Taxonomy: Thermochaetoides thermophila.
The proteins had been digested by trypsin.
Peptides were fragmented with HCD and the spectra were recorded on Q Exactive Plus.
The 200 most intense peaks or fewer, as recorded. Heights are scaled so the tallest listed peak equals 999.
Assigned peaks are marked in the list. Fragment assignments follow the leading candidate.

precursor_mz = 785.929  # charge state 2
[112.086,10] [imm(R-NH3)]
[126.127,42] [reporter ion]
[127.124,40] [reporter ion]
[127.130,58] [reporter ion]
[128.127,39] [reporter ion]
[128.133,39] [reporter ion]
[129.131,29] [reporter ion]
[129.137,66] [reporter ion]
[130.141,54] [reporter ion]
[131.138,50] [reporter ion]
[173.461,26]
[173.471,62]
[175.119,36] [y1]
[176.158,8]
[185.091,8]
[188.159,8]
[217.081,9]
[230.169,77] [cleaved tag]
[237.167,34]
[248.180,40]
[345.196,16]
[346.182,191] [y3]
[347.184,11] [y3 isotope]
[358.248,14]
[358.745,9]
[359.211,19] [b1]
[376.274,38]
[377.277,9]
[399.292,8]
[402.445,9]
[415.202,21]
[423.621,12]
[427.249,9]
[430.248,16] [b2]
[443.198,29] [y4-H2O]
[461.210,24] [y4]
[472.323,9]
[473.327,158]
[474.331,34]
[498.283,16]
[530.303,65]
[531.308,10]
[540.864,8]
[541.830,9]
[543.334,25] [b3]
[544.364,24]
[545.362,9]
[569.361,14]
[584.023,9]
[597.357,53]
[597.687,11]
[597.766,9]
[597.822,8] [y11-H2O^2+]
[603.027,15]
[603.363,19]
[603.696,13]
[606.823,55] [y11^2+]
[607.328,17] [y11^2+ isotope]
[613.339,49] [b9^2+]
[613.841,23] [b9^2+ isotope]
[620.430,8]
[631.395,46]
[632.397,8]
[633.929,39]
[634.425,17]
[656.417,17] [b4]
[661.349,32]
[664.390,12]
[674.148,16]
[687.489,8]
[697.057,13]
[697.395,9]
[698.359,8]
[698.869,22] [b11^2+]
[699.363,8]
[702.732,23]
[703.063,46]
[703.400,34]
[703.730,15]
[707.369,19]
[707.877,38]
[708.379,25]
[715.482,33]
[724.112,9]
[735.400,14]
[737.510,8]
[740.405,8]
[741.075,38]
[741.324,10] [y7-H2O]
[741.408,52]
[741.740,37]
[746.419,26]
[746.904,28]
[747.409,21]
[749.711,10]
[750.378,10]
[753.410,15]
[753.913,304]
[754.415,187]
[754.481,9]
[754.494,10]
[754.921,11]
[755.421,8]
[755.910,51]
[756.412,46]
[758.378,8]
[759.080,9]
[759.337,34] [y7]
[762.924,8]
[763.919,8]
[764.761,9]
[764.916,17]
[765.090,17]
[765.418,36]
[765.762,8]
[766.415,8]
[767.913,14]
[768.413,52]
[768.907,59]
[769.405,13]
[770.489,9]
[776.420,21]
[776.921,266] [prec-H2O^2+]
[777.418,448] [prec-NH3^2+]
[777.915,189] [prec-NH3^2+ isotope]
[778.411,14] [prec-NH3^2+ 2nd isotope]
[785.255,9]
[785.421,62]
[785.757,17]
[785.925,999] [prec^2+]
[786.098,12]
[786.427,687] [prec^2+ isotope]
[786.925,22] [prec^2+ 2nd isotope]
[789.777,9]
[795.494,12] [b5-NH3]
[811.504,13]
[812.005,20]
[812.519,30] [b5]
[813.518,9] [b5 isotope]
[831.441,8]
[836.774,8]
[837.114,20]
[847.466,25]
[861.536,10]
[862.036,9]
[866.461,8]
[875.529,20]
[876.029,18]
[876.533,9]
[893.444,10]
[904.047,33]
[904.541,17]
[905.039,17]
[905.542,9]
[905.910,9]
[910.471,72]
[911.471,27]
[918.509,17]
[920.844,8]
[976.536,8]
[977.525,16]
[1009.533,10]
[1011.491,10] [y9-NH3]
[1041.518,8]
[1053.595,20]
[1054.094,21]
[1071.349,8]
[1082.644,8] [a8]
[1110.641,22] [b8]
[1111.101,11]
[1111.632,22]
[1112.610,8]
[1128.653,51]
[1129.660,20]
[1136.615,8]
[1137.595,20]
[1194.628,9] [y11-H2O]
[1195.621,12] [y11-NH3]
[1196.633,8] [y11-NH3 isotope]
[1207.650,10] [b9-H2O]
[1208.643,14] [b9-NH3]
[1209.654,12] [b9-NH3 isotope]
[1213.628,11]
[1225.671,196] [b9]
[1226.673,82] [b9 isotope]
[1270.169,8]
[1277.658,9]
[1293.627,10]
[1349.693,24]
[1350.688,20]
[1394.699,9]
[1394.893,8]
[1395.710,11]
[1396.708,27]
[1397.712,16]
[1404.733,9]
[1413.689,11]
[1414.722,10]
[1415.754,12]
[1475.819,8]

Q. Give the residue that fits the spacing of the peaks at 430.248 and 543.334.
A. Here the gap is 113.086, a match for leucine or isoleucine (L/I) with its residue mass of 113.084.

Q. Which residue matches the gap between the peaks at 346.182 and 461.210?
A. Gap 115.028: asparagine (N) with deamidation, residue mass 115.027.

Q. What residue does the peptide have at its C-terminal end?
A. The residue is arginine (R).

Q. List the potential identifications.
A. [TMT6plex]-EAIIRPSNN[Deamidated]GNR
Probability: 99%

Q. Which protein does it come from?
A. Uncharacterized protein (CTHT_0019620, G0S346, Chaetomium thermophilum), residues 4 to 15.